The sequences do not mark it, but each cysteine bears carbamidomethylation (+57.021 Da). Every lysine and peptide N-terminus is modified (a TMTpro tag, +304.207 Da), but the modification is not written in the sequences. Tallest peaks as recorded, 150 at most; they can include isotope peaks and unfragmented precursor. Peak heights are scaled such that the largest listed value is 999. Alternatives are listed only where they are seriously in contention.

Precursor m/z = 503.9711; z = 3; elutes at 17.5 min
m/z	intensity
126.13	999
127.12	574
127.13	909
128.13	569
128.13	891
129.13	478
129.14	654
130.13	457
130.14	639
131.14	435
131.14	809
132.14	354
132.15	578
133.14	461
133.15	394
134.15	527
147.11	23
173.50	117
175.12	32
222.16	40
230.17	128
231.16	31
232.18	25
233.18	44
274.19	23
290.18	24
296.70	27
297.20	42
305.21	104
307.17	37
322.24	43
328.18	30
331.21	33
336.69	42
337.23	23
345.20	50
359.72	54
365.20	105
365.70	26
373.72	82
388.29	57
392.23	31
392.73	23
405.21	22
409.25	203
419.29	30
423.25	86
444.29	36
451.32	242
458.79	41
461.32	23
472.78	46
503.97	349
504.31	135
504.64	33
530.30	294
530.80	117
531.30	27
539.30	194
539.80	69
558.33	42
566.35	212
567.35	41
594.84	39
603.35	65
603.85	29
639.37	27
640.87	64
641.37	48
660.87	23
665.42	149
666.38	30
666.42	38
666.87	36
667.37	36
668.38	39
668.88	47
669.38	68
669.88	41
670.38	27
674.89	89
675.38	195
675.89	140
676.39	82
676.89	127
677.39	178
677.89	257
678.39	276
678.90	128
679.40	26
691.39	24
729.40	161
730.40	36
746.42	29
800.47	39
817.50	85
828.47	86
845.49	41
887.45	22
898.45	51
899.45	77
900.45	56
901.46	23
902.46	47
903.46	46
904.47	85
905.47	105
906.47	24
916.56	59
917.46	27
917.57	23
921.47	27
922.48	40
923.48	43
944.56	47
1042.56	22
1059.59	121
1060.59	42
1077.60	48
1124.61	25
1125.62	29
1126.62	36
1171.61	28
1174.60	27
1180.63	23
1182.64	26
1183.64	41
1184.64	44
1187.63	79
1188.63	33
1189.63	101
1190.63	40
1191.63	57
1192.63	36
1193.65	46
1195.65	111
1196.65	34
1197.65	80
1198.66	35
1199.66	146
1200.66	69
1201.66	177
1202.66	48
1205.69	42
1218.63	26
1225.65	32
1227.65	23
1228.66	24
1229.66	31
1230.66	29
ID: RNNGVVDK [0.99]
Modified residues: only the fixed ones
Theoretical neutral mass: 1508.8920 Da
Error: -0.4 ppm
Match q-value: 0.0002
Protein: Bifunctional purine biosynthesis protein ATIC (Atic, O35567)
Taxon: Rattus norvegicus
Precursor neutral mass: 1508.891 Da
Fragment matches: [(451.32, "y1"), (566.35, "y2"), (665.42, "y3"), (461.32, "b1"), (231.16, "b1++"), (345.20, "b3++"), (746.42, "b4"), (373.72, "b4++"), (845.49, "b5"), (423.25, "b5++"), (944.56, "b6"), (472.78, "b6++"), (1059.59, "b7"), (530.30, "b7++"), (558.33, "b2-NH3"), (336.69, "b3-NH3++"), (729.40, "b4-NH3"), (365.20, "b4-NH3++"), (828.47, "b5-NH3"), (1042.56, "b7-NH3"), (817.50, "a5"), (916.56, "a6"), (503.97, "precursor+++"), (305.21, "whole tag"), (126.13, "tag reporter"), (127.12, "tag reporter"), (127.13, "tag reporter"), (128.13, "tag reporter"), (128.13, "tag reporter"), (129.13, "tag reporter"), (129.14, "tag reporter"), (130.13, "tag reporter"), (130.14, "tag reporter"), (131.14, "tag reporter"), (131.14, "tag reporter"), (132.14, "tag reporter"), (132.15, "tag reporter"), (133.14, "tag reporter"), (133.15, "tag reporter"), (134.15, "tag reporter"), (365.70, "b4-NH3++ M+1"), (504.31, "precursor+++ M+1"), (504.64, "precursor+++ M+2"), (530.80, "b7++ M+1"), (531.30, "b7++ M+2"), (567.35, "y2 M+1"), (666.42, "y3 M+1"), (730.40, "b4-NH3 M+1"), (917.57, "a6 M+1"), (1060.59, "b7 M+1")]

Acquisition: The analysed material came from Rattus norvegicus. Conditions of this sample: material: whole brain. Proteolysis: trypsin. Spectra from Orbitrap Fusion, fragmentation method HCD.